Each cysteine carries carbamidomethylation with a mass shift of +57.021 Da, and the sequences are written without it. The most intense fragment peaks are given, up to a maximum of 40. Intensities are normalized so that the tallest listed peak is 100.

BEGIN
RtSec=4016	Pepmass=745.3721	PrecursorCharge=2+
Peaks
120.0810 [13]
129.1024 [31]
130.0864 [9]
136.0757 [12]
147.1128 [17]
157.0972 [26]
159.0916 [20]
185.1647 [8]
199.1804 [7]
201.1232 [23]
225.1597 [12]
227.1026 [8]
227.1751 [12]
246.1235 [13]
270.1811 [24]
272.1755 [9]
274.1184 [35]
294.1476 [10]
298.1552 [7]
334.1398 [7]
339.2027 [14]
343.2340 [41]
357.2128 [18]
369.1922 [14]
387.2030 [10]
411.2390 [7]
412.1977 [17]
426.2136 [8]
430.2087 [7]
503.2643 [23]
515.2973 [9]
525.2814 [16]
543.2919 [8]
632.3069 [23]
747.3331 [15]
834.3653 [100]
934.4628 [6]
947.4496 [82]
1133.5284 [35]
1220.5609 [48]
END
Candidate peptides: {"GVISWISDECPVK": "99%"}
Modified residues: only the fixed ones; Chemical formula: C66H104N16O21S; Monoisotopic mass: 1488.7283 Da; Mass error: +0.9 ppm; Cleavages seen: 10 of 12; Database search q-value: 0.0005; Peptide ends: one end was not made by the enzyme
Peak identities:
ion	m/z
a2	129.1024
y1-NH3	130.0864
y1	147.1128
b2	157.0972
imm(W)	159.0916
internal IS	201.1232
internal SW-CO	246.1235
b3	270.1811
internal SW	274.1184
b4-H2O	339.2027
y3	343.2340
b4	357.2128
internal ISW-H2O	369.1922
internal ISW	387.2030
y4	503.2643
a5	515.2973
b5-H2O	525.2814
b5	543.2919
y5	632.3069
y6	747.3331
y7	834.3653
y8	947.4496
y9	1133.5284
y10	1220.5609

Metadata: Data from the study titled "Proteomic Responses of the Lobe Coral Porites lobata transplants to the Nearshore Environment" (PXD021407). The sample analysed here came from Porites lobata. Recorded for this sample: material: coral fragment; extract: host S9 post-mitochondrial protein fraction, tryptic digest. Proteolysis: trypsin. Instrument = Q Exactive; fragmentation = HCD.